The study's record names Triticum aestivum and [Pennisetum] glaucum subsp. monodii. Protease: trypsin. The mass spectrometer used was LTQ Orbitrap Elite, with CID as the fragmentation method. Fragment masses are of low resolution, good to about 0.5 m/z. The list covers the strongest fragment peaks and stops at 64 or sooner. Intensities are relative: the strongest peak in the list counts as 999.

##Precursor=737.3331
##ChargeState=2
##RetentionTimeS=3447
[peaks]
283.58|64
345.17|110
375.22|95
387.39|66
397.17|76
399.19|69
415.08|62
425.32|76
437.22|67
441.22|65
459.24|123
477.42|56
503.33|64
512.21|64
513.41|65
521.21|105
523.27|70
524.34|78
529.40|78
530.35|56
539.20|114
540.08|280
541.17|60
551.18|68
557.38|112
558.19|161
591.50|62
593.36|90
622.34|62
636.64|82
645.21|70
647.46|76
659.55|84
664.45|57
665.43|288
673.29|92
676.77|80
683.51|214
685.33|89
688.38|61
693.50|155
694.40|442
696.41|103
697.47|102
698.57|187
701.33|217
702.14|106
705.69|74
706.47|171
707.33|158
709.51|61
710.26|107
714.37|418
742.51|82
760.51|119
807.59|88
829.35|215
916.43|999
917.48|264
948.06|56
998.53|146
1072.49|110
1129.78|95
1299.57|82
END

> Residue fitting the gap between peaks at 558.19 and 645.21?
The gap is 87.02, which matches serine (S), residue mass 87.03.

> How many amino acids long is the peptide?
The peptide is 15 residues long.

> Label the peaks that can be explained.
y(3): 375.22
y(4): 503.33
y(6): 714.37
y(7): 829.35
y(8): 916.43
y(10): 1072.49
b(4): 345.17
b(7): 558.19
b(8): 645.21
b(14): 1299.57
y(6)-H2O: 696.41
y(9)-NH3: 998.53
b(6)-H2O: 441.22
y(8) M+1: 917.48

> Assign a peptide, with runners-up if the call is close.
DGGDGGVSDPNQSIR (99%)

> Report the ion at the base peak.
m/z 916.43, ion y(8), the last 8 residues (SDPNQSIR), charge 1+.

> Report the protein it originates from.
Plastid acetyl-CoA carboxylase (Acc-1, A0A9R1IZV8, Triticum aestivum), residues 53 to 67 (other genes whose proteins hold it: 5).